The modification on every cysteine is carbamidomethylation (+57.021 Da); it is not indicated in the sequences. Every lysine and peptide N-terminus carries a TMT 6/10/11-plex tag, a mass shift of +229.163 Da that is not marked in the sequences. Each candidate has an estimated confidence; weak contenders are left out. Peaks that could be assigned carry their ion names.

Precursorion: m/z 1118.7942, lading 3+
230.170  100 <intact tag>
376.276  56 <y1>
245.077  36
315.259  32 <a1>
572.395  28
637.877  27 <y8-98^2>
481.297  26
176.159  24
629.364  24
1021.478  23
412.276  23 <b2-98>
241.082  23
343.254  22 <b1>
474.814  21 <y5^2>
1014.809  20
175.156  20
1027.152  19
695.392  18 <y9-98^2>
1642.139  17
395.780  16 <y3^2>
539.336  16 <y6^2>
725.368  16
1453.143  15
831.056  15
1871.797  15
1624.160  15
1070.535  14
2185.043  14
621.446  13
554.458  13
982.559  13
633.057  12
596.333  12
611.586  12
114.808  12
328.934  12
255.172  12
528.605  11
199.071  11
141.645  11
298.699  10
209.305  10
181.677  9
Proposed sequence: LS(ph)S(ph)EDEEEDEAEDDQS(ph)EASGKK [tentative] or LS(ph)S(ph)EDEEEDEAEDDQSEAS(ph)GKK [speculative]
Protein's organism: Homo sapiens

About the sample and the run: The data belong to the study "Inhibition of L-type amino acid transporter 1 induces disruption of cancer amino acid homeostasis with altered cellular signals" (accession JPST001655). The sample under study is from Homo sapiens. The sample: material: biliary tract cancer cells; strain: KKU-100; time: 30 min; extract: Fe(III)-IMAC phosphopeptide enrichment. Digestion of the proteins employed trypsin. For these measurements the instrument was Q Exactive.